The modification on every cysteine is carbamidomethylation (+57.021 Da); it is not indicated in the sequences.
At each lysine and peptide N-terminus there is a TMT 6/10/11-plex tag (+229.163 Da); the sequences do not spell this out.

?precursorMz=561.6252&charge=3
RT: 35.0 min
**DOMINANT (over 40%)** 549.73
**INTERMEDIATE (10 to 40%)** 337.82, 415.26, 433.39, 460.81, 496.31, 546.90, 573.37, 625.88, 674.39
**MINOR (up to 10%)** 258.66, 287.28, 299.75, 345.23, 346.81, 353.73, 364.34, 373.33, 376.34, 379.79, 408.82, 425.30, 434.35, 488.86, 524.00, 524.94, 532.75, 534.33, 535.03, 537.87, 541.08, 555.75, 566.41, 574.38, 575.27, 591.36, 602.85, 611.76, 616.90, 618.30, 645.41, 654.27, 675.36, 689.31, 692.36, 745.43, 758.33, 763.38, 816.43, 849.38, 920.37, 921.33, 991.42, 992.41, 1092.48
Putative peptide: DICACAATGTGK
P(correct): 99%
Calculated monoisotopic mass: 1681.8533 Da
Matched intensity: 62%
Cleavages seen: 10 of 11
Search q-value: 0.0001
Protein: Probable ATP-dependent RNA helicase DDX27 (DDX27, Q96GQ7)
Location: 226-237
Protein's organism: Homo sapiens
Observed mass: 1681.854 Da
Order not fixed by the main ion series: I2-C3
Marked peaks:
ion	m/z
y1	376.34
y2	433.39
y3	534.33
y4	591.36
y5	692.36
b1	345.23
b3	618.30
b4	689.31
b5	849.38
b6	920.37
b6++	460.81
b7	991.42
b7++	496.31
b8	1092.48
b8++	546.90
b10++	625.88
b11++	654.27
y2-H2O	415.26
y4-H2O	573.37
y5-H2O	674.39
y6-H2O	745.43
y6-H2O++	373.33
y7-H2O++	408.82
b8-H2O++	537.87
b9-H2O++	566.41
b10-H2O++	616.90
b11-H2O++	645.41
y2 iso1	434.35
y4-H2O iso1	574.38
b6 iso1	921.33
b7 iso1	992.41

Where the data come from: The sample under study is from Homo sapiens. The sample: run type: fraction series; strain: Jurkat; material: cells; health: T-cell acute lymphoblastic leukemia cell line; time: 4 hours; tmt channels: vehicle (DMSO) x3, ALV1 1 µM, ALV2 1 µM; fraction: 6. Proteolysis was carried out with trypsin. Fragment spectra were generated by CID and measured on Orbitrap Fusion Lumos. Low-resolution MS/MS; allow 0.5 m/z on fragment masses.